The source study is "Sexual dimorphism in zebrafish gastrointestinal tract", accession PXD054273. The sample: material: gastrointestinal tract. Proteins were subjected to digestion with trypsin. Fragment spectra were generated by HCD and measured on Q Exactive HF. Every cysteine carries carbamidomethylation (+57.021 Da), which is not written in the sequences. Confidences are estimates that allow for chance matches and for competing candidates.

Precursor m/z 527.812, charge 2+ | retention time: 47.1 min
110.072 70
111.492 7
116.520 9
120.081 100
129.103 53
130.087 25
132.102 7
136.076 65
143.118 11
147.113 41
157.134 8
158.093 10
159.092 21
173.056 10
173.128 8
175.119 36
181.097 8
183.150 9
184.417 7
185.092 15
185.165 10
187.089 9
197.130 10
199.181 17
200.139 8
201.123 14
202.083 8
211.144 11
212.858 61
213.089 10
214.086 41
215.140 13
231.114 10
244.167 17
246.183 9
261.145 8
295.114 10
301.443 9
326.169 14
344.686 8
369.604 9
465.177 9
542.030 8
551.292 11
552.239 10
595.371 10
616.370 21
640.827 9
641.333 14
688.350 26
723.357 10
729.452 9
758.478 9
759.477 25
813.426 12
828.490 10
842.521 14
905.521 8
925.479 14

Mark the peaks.
| m/z | ion |
|---|---|
| 147.113 | y1 +K |
| 244.167 | y2 +P |
| 616.370 | y6 |
| 729.452 | y7 +L |
| 842.521 | y8 +L |
| 213.089 | b2 +DP |
| 326.169 | b3 +L |
| 129.103 | y1-H2O |
| 130.087 | y1-NH3 |
| 185.092 | a2 |

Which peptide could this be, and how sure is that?
DPLLATISPK
Estimated probability: 0.98

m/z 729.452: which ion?
At m/z 729.452 the ion is y7, which denotes the last 7 residues (LATISPK), charge 1+.

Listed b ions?
b2 and b3.

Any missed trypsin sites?
No, none.